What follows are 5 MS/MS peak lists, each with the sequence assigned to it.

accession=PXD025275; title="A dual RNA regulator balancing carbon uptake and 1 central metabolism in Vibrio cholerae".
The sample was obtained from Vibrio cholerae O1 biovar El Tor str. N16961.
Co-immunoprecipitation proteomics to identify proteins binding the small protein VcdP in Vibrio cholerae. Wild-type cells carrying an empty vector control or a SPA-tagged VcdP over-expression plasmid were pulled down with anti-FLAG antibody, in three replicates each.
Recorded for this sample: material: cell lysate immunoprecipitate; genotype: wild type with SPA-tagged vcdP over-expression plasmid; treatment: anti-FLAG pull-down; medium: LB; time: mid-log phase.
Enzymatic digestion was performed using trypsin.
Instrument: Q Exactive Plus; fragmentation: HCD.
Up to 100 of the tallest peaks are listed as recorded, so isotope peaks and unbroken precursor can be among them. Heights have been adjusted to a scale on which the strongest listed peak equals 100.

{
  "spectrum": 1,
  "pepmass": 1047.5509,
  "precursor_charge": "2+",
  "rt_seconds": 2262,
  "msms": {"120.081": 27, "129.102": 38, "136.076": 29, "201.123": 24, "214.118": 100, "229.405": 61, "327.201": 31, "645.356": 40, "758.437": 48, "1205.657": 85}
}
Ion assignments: 645.356 y6, 758.437 y7, 1205.657 y11, 214.118 b3, 327.201 b4, 129.102 y1-H2O, 201.123 int SI, 120.081 immonium F
Peptide: AAALAGM[Oxidation]SSINSFVLNAAIEK
Estimated probability: 90%
Other possibilities: n/a
From protein: DUF1778 domain-containing protein (VC_A0319, Q9K2J6)
Organism: Vibrio cholerae

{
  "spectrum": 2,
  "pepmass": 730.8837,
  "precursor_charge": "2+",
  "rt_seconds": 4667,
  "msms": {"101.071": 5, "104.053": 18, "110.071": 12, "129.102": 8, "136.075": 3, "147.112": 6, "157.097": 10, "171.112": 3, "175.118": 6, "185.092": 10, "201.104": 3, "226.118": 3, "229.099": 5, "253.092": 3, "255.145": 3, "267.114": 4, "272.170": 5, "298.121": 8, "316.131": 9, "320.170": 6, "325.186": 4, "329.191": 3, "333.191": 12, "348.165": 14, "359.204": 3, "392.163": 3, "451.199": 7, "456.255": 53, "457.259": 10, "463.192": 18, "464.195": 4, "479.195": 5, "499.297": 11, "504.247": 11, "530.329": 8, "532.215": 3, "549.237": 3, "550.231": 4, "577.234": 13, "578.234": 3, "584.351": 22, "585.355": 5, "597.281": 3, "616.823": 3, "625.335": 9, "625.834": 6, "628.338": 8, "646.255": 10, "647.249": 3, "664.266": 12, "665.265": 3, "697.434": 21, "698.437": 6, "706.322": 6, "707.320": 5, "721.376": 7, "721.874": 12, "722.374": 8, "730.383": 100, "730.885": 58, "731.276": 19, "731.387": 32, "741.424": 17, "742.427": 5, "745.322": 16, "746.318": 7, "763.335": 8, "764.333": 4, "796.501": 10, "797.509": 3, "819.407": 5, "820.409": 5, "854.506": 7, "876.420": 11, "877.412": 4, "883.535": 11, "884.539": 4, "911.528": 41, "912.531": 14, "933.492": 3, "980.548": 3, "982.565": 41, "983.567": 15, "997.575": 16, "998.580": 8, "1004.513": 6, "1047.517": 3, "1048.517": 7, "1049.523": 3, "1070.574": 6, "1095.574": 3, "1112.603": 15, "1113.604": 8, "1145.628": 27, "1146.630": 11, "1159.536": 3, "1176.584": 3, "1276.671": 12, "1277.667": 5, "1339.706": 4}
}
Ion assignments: 175.118 y1, 272.170 y2, 329.191 y3, 499.297 y5, 628.338 y6, 741.424 y7, 854.506 y8, 911.528 y9, 982.565 y10, 1145.628 y11, 1276.671 y12, 185.092 b2, 316.131 b3, 479.195 b4, 550.231 b5, 255.145 y2-NH3, 298.121 b3-H2O, 532.215 b5-H2O, 157.097 a2, 451.199 a4, 721.874 precursor-H2O++, 730.885 precursor++, 325.186 int GIGP, 392.163 int PMY, 104.053 immonium M, 136.075 immonium Y, 722.374 precursor-H2O++ isotope, 731.387 precursor++ isotope, 742.427 y7 isotope, 912.531 y9 isotope, 983.567 y10 isotope, 1146.630 y11 isotope, 1277.667 y12 isotope
Peptide: SPMYAGIIEGIGPR
Estimated probability: 99%
Other possibilities: n/a
From protein: tRNA uridine 5-carboxymethylaminomethyl modification enzyme MnmG (mnmG, Q9KNG4)
Organism: Vibrio cholerae

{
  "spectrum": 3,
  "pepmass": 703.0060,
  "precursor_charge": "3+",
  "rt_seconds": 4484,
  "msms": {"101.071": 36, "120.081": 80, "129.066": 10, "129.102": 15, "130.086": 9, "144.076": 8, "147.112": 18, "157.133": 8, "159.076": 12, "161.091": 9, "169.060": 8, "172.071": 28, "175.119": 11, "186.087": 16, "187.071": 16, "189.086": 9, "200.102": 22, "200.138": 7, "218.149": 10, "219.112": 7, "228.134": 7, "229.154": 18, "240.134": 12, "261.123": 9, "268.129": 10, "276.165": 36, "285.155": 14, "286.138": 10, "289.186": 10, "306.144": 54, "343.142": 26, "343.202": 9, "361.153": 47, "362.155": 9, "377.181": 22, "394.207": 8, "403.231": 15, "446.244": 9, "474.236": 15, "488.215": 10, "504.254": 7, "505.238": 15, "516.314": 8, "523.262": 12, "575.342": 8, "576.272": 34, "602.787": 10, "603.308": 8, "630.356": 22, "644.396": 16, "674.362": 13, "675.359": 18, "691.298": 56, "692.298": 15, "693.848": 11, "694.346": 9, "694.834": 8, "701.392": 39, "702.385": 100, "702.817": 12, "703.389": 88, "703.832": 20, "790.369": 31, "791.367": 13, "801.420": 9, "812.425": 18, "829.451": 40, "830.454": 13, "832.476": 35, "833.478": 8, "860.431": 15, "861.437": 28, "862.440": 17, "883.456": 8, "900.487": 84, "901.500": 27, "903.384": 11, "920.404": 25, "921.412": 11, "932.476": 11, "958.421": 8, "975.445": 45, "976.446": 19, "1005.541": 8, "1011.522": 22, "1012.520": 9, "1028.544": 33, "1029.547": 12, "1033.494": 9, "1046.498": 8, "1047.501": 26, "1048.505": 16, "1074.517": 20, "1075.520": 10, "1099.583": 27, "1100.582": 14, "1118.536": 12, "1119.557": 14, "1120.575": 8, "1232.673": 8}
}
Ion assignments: 175.119 y1, 276.165 y2, 505.238 y4, 576.272 y5, 691.298 y6, 790.369 y7, 975.445 y9, 1074.517 y10, 129.066 b2, 200.102 b3, 920.404 b9, 1033.494 b10, 488.215 y4-NH3, 958.421 y9-NH3, 903.384 b9-NH3, 101.071 a2, 285.155 int VGQ, 286.138 int VDA, 692.298 y6 isotope, 791.367 y7 isotope, 921.412 b9 isotope, 976.446 y9 isotope, 1075.520 y10 isotope
Peptide: AGAINSYNEIVGQVDANDTR
Estimated probability: 99%
Other possibilities: n/a
From protein: DUF3466 family protein (VC_1485, Q9KRZ8)
Organism: Vibrio cholerae

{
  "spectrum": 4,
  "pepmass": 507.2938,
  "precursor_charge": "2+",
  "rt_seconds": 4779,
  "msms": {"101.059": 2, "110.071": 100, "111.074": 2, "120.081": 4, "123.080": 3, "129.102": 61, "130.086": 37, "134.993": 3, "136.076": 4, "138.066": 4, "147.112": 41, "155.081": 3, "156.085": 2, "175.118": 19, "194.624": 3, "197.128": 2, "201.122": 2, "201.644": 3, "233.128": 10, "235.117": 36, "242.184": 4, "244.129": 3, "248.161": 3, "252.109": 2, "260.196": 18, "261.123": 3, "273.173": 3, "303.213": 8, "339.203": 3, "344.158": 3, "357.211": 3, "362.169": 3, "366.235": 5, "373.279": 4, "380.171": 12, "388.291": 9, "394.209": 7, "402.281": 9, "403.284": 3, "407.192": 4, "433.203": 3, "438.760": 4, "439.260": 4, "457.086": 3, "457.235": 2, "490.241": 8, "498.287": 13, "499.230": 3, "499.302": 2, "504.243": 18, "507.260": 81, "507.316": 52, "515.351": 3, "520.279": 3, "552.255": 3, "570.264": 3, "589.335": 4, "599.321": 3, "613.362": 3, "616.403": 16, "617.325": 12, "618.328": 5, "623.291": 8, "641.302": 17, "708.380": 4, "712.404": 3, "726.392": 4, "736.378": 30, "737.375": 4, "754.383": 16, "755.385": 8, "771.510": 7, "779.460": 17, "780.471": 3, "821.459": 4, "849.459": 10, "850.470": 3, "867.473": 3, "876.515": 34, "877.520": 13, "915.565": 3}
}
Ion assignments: 147.112 y1, 260.196 y2, 373.279 y3, 515.351 y5, 616.403 y6, 779.460 y7, 876.515 y8, 438.760 y8++, 235.117 b2, 499.230 b4, 570.264 b5, 641.302 b6, 754.383 b7, 867.473 b8, 129.102 y1-H2O, 130.086 y1-NH3, 242.184 y2-H2O, 380.171 b3-H2O, 552.255 b5-H2O, 623.291 b6-H2O, 736.378 b7-H2O, 849.459 b8-H2O, 726.392 a7, 498.287 precursor-H2O++, 233.128 int PY-CO, 244.129 int TAA, 261.123 int PY, 344.158 int PYT-H2O, 357.211 int TAAL, 362.169 int PYT, 407.192 int YTAA, 433.203 int PYTA, 504.243 int PYTAA, 617.325 int PYTAAL, 110.071 immonium H, 136.076 immonium Y, 111.074 immonium H isotope, 439.260 y8++ isotope, 618.328 int PYTAAL isotope, 737.375 b7-H2O isotope, 755.385 b7 isotope, 850.470 b8-H2O isotope, 877.520 y8 isotope
Peptide: HPYTAALLK
Estimated probability: 99%
Other possibilities: n/a
From protein: Peptide ABC transporter, ATP-binding protein (VC_1683, Q9KRF9)
Organism: Vibrio cholerae

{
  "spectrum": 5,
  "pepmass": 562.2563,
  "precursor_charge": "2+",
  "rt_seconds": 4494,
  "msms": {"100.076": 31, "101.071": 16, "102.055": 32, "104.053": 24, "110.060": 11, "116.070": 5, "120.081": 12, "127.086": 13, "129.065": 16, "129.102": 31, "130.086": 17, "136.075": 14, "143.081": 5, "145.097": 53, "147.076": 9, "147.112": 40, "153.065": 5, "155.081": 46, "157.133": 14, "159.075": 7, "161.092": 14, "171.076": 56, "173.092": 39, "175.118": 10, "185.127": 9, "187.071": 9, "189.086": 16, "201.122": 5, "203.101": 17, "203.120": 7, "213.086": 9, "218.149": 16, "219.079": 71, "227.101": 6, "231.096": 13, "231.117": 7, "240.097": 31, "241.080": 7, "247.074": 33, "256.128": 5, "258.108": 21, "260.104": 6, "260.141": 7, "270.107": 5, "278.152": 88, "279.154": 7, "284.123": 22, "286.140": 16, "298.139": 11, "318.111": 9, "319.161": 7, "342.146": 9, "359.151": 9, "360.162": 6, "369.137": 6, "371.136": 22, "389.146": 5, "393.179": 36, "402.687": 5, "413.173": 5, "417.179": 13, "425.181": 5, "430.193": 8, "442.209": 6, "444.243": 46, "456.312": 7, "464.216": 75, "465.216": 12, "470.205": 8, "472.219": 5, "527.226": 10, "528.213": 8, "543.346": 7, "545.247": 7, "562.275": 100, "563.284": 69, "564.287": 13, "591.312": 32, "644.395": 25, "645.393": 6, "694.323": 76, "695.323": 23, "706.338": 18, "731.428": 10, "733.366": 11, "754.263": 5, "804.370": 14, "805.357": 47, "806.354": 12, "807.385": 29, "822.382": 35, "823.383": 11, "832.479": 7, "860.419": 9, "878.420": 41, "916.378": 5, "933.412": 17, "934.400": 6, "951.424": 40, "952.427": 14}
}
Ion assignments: 147.112 y1, 278.152 y2, 393.179 y3, 464.216 y4, 694.323 y6, 822.382 y7, 951.424 y8, 173.092 b2, 430.193 b4, 129.102 y1-H2O, 130.086 y1-NH3, 260.141 y2-H2O, 804.370 y7-H2O, 805.357 y7-NH3, 402.687 y7-H2O++, 933.412 y8-H2O, 934.400 y8-NH3, 155.081 b2-H2O, 284.123 b3-H2O, 145.097 a2, 286.140 int VAD, 318.111 int ADM, 371.136 int EQM-H2O, 389.146 int EQM, 417.179 int MVAD, 101.071 immonium Q, 102.055 immonium E, 104.053 immonium M, 279.154 y2 isotope, 465.216 y4 isotope, 695.323 y6 isotope, 806.354 y7-NH3 isotope, 823.383 y7 isotope, 952.427 y8 isotope
Peptide: ATEQMVADMK
Estimated probability: 90%
Other possibilities: n/a
From protein: Iron(III) ABC transporter, periplasmic iron-compound-binding protein (VC_A0227, Q9KMU2)
Organism: Vibrio cholerae